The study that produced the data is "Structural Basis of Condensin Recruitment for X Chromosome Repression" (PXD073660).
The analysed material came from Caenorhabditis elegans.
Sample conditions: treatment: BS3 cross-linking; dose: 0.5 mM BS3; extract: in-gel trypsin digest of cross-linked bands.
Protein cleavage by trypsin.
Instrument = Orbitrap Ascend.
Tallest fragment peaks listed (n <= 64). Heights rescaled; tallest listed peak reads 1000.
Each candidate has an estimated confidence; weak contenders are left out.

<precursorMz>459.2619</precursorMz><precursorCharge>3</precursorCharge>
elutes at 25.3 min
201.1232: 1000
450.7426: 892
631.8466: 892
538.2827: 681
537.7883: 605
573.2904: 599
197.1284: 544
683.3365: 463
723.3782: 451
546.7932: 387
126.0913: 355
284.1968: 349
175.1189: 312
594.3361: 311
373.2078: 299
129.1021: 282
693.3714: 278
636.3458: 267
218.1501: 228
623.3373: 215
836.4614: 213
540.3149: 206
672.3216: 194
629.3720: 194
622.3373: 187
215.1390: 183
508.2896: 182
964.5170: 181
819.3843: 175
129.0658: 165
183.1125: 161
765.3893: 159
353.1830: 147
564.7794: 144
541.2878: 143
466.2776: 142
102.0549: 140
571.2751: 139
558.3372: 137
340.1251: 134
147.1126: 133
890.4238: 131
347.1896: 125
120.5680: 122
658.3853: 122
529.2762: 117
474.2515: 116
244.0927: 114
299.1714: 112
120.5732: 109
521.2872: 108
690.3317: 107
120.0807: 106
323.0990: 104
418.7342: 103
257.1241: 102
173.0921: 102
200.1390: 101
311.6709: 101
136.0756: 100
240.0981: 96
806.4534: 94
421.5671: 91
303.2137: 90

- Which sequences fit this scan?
  1. IK[Acetyl]QQIEQYKR, probable, 90%

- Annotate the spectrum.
  102.0549	Imm-E
126.0913	Imm-K(ac)-17
136.0756	Imm-Y
175.1189	y1
284.1968	b2
303.2137	y2
418.7342	y6^2
421.5671	y9^3
466.2776	y3
474.2515	y7-17^2
537.7883	y8-18^2
538.2827	y8-17^2
540.3149	b4
546.7932	y8^2
594.3361	y4
623.3373	y9-17^2
631.8466	y9^2
723.3782	y5
836.4614	y6
964.5170	y7